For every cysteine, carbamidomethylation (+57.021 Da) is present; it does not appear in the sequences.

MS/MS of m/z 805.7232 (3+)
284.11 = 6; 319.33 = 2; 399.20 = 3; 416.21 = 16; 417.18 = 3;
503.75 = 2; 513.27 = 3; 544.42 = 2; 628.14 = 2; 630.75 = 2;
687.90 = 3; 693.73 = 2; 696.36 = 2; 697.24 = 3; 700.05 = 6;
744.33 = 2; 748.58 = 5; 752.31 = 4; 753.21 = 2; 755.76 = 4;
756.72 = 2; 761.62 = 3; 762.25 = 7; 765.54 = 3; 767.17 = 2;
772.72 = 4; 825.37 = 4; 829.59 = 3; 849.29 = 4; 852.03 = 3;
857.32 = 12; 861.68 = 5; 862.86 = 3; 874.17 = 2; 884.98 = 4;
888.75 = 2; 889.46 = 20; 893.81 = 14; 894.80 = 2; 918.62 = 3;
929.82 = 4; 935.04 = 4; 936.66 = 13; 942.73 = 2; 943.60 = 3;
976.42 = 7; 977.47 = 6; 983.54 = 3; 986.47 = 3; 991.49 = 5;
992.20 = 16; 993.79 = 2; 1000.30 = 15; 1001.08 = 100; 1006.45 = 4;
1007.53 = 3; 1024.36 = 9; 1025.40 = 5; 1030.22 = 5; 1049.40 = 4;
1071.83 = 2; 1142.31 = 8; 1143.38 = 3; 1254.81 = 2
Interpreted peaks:
y(12)^2 696.36
b(8) 1024.36
b(16)^2 936.66
b(5)-H2O 697.24
b(8)-H2O 1006.45
y(3) or b(3) 416.21
y(17)^2 or b(17)^2 1000.30
b(8) M+1 1025.40
Candidate sequences:
1. DYHIWHTAPSTGKTYLQPWN 90%
PTMs: none; Chemical formula: C113H155N29O31; Mass error: +1.4 ppm; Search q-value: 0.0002; Neutral mass: 2414.148 Da

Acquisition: Sample: Schizosaccharomyces pombe OY26. Recorded for this sample: strain: oy26; material: whole cell lysate; extract: in-gel digest with AspN. The protein sample was treated with Asp-N for digestion. The spectra come from LTQ Orbitrap Elite, and fragmentation was by CID. Fragments were measured at unit resolution, so match them within 0.5 m/z.